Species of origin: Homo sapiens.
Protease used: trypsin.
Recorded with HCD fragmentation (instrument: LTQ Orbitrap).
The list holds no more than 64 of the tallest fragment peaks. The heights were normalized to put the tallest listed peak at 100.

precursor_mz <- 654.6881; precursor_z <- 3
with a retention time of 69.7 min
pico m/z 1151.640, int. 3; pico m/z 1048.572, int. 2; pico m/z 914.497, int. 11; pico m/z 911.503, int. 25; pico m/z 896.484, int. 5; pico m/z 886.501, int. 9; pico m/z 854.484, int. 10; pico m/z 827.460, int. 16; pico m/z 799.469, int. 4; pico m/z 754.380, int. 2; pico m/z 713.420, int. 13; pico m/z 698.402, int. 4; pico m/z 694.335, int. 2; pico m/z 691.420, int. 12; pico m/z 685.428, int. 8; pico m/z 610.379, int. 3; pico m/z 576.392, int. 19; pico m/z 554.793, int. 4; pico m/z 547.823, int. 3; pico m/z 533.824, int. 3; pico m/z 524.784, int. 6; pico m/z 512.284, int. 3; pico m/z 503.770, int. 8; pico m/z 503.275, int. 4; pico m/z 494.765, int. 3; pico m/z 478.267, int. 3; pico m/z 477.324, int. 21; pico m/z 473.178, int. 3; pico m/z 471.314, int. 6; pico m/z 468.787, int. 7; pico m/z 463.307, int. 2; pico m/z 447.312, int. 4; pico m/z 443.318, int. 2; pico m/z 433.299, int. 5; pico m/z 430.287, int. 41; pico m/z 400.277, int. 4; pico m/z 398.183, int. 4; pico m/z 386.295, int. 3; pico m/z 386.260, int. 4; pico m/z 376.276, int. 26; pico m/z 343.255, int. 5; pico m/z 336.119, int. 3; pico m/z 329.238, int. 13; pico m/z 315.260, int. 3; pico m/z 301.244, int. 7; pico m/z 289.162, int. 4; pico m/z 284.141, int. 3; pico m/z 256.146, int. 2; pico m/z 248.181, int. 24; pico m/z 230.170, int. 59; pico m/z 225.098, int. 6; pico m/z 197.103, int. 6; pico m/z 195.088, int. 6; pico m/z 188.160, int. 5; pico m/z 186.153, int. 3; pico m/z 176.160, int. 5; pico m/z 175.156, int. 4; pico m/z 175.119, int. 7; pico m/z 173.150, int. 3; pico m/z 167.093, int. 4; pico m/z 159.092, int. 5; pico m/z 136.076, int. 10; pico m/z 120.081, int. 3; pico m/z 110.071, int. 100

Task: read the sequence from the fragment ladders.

With a charge of 3+, the precursor at m/z 654.6881 amounts to 1961.042 Da as a neutral molecule.

Beginning at water plus a proton (19.018), read the y ions from the C-terminus:
y1 376.276: +357.258 = K(+229.16)
y2 477.324: +101.048 = T
y3 576.392: +99.068 = V
y4 691.420: +115.028 = D
y5 854.484: +163.064 = Y
y6 911.503: +57.019 = G
y7 1048.572: +137.069 = H
MH+ - last y ion: 913.48 = an unassigned stretch

Reading the b ions from the N-terminus, with a proton (1.007) as the start:
b1 329.238: +328.231 = V with the terminal +229.16
b2 430.287: +101.049 = T
b4 713.420: +283.133 = a gap that may be P + W (this step gives no order)
b5 827.460: +114.040 = N
b6 914.497: +87.037 = S

Reading, N- to C-terminus: [TMT6plex]-VT[283.133 Da]NSHGYDVTK[TMT6plex] (unresolved stretches are given as masses).

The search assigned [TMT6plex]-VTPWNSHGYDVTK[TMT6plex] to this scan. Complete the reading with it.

283.133 Da is PW, whose residues add up to 283.132.
Calculated mass 1961.041 Da; observed 1961.042 Da.

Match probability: 99%
Matched peaks:
110.071 imm(H)
230.170 tag ion
430.287 b(2)
376.276 y(1)
911.503 y(6)
477.324 y(2)
576.392 y(3)
827.460 b(5)
329.238 b(1)
713.420 b(4)
691.420 y(4)
914.497 b(6)
136.076 imm(Y)
854.484 y(5)
886.501 a(6)
685.428 a(4)
301.244 a(1)
197.103 internal-SH-CO
524.784 y(7)^2
225.098 internal-SH
195.088 internal-HG
896.484 b(6)-H2O
159.092 imm(W)
799.469 a(5)
167.093 internal-HG-CO
398.183 internal-PWN
554.793 b(8)^2
284.141 internal-PW
473.178 internal-HGYD
336.119 internal-GYD
1048.572 y(7)
256.146 internal-PW-CO